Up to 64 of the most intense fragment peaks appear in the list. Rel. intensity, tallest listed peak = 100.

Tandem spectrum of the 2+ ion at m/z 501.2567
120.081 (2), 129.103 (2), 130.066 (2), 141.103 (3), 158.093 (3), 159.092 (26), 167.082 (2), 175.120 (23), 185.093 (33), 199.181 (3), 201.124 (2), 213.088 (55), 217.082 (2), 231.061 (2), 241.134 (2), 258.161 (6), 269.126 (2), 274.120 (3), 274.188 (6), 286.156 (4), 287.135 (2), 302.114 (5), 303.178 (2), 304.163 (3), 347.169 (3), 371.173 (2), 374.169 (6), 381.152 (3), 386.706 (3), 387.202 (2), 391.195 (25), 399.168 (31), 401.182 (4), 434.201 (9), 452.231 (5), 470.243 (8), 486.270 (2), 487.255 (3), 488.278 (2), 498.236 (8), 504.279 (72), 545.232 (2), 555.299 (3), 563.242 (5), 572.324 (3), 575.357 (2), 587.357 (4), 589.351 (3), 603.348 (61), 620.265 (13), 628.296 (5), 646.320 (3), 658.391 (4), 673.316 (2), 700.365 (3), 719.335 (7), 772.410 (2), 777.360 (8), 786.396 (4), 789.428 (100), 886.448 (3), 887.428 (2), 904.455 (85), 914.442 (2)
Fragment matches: {"175.120": "y1 +R", "304.163": "y2 +E", "391.195": "y3 +S", "504.279": "y4 +L", "603.348": "y5 +V", "789.428": "y6 +W", "904.455": "y7 +D", "213.088": "b2 +PD", "399.168": "b3 +W", "498.236": "b4 +V", "158.093": "y1-NH3", "287.135": "y2-NH3", "374.169": "y3-NH3", "486.270": "y4-H2O", "487.255": "y4-NH3", "386.706": "y6-NH3^2", "886.448": "y7-H2O", "887.428": "y7-NH3", "381.152": "b3-H2O", "185.093": "a2", "371.173": "a3", "470.243": "a4", "201.124": "internal LS", "217.082": "internal SE", "258.161": "internal WV-CO", "274.120": "internal DW-CO", "286.156": "internal WV", "302.114": "internal DW", "401.182": "internal DWV", "159.092": "Imm-W"}
Ranked matches:
* PDWVLSER, probability 0.99
Modifications: none | Molecular formula: C45H68N12O14 | Calculated mass: 1000.4978 Da | Mass error: +1.0 ppm | Intensity explained: 82% | Bonds covered: 7 of 7 | Protein: Reticulocalbin-1 (RCN1, Q15293) | Location: 242-249 | Species: Homo sapiens | Observed mass: 1000.499 Da | Residues whose order the peaks leave open: none

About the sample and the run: Sample: Homo sapiens. Fragmentation: HCD.